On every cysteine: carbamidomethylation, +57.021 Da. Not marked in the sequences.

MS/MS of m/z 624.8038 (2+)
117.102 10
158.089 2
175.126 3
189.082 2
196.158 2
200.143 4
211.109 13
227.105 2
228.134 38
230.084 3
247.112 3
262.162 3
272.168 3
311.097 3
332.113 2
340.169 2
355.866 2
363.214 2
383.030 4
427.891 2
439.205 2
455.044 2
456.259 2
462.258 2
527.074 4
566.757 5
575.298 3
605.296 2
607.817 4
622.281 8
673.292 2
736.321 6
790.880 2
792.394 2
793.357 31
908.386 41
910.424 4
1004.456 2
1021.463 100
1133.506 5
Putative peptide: VQIDGNCVTSR
Est. probability: 90%
Modifications: only the fixed ones | Formula: C49H85N17O19S | Calculated monoisotopic mass: 1247.5928 Da | Bond coverage: 4 of 10 | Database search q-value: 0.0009 | Observed mass: 1247.593 Da | Residues whose order the peaks leave open: V1-Q2, G5-C7, V8-R11
Annotation:
| m/z | ion |
|---|---|
| 1021.463 | y_9 |
| 908.386 | y_8 |
| 228.134 | b_2 |
| 793.357 | y_7 |
| 211.109 | b_2-NH3 |
| 566.757 | y_10-NH3++ |
| 200.143 | a_2 |
| 158.089 | y_1-NH3 |
| 462.258 | y_4 |
| 1004.456 | y_9-NH3 |

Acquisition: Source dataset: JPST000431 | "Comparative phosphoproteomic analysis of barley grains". Conditions of this sample: organism: Hordeum vulgare; material: seed embryo; extract: phosphopeptide enrichment (HAMMOC). The digest was prepared with trypsin. Measured on TripleTOF 5600.